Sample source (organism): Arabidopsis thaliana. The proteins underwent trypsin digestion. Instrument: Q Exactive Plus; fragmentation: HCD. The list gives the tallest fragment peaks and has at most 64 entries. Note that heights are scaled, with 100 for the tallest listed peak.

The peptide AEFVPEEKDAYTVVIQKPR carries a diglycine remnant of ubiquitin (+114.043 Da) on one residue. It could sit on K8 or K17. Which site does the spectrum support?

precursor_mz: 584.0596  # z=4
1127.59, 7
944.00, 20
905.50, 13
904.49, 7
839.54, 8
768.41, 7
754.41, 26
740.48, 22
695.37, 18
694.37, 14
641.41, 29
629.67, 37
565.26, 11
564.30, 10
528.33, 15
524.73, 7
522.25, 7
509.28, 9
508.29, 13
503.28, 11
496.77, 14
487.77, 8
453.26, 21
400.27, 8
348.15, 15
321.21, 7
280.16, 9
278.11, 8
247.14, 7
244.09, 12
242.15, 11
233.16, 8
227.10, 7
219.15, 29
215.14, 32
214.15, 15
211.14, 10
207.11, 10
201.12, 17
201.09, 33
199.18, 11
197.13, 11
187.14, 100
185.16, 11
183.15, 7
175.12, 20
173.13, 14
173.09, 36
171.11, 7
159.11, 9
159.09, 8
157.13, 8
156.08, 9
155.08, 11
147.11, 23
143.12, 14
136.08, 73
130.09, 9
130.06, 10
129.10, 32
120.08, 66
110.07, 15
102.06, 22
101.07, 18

It is on K8, making the peptide AEFVPEEK[+114.0429]DAYTVVIQKPR. ion(s): y4 at 528.33, y5 at 641.41 and y6 at 740.48 | fits: K8 | does not fit: K17.

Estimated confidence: 0.99
Peaks accounted for: imm(Q) = 101.07, imm(E) = 102.06, imm(F) = 120.08, imm(Y) = 136.08, a2 = 173.09, y1 = 175.12, b2 = 201.09, y5++ = 321.21, b3 = 348.15, y3 = 400.27, y4 = 528.33, y15+++ = 629.67, y5 = 641.41, y6 = 740.48, y7 = 839.54, y15++ = 944.00